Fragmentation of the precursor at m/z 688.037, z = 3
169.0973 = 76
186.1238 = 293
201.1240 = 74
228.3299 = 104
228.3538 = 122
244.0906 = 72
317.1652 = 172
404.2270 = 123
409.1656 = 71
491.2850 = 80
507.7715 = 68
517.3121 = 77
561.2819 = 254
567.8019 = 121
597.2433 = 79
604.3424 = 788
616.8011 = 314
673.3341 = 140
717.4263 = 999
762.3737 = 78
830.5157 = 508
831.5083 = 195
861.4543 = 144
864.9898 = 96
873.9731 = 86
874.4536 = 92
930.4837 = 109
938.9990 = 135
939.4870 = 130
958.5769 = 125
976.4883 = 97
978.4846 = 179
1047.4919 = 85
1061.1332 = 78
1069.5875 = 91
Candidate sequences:
1. GKMSTKEVDQQLLSIQTR: 99%
Modified residues: none | Formula: C86H152N26O30S | Theoretical neutral mass: 2061.0888 Da | Backbone bonds with an ion: 11 of 17 | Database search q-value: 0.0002 | Neutral mass: 2061.089 Da
Fragment assignments:
mz,ion
404.23,y3
517.31,y4
604.34,y5
717.43,y6
830.52,y7
958.58,y8
939.00,y16²⁺
186.12,b2
317.17,b3
762.37,b7
861.45,b8
976.49,b9
616.80,b11²⁺
673.33,b12²⁺
1069.59,y9-NH3
930.48,y16-NH3²⁺
169.10,b2-NH3
201.12,LS internal

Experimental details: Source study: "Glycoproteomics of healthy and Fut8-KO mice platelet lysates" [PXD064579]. Derived from Mus musculus. The study checks by N-glycoproteomics whether knocking out Fut8, the enzyme that adds core fucose, removes core fucosylation from mouse platelet proteins. Platelet lysates from healthy wild-type mice (n = 3) and Fut8 knockout mice (n = 3) were compared. Digest: trypsin. Instrument = Orbitrap Exploris 480; fragmentation = HCD.